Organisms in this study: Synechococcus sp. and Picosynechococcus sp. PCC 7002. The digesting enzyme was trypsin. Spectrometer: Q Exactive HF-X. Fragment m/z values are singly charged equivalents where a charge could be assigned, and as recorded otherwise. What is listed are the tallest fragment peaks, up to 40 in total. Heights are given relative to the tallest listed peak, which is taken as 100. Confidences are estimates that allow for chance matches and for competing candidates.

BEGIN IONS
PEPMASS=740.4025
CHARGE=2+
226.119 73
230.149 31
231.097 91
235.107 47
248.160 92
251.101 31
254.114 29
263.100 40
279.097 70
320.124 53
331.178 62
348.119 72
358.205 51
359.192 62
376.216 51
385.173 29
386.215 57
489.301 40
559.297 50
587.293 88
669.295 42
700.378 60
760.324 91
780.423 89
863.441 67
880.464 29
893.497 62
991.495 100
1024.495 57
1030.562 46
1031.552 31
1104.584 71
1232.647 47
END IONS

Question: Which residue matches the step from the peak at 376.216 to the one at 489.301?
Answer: Difference 113.085, in line with leucine or isoleucine (L/I) (residue mass 113.084).

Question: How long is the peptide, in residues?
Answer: It has 12 residues.

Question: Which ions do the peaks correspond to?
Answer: 226.12 is PQ internal | 230.15 is y2-H2O | 248.16 is y2 | 358.21 is y3-H2O | 359.19 is y3-NH3 | 376.22 is y3 | 489.30 is y4 | 559.30 is a5 | 587.29 is b5 | 700.38 is b6 | 780.42 is y6 | 863.44 is b7 | 893.50 is y7 | 991.50 is b8 | 1030.56 is y8 | 1104.58 is b9 | 1232.65 is b10

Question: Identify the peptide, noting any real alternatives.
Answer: {"[-17.0265]-QLPQHLYQIQTK": "99%"}

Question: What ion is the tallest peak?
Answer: m/z 991.495 corresponds to b8, i.e. the first 8 residues (QLPQHLYQ), charge 1+.

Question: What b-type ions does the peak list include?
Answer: b5, b6, b7, b8, b9 and b10.